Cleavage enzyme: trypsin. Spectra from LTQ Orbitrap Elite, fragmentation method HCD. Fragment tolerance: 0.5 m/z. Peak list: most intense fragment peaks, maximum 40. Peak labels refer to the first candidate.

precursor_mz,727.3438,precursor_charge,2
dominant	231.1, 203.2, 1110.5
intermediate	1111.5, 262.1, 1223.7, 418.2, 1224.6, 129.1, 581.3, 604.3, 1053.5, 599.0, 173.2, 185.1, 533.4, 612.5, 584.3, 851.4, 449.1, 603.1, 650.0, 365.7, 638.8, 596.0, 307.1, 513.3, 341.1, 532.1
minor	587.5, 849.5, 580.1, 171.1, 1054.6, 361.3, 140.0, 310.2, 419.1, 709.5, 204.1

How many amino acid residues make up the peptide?
A total of 14 residues.

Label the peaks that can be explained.
203.2: a2; 231.1: b2; 262.1: y2; 361.3: y3; 418.2: y4; 419.1: y4 13C; 581.3: y5; 612.5: y12++; 851.4: y8; 1053.5: y10; 1054.6: y10 13C; 1110.5: y11; 1111.5: y11 13C; 1223.7: y12; 1224.6: y12 13C

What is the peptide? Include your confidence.
TELGSDGNVYGVKD
Match confidence: 99%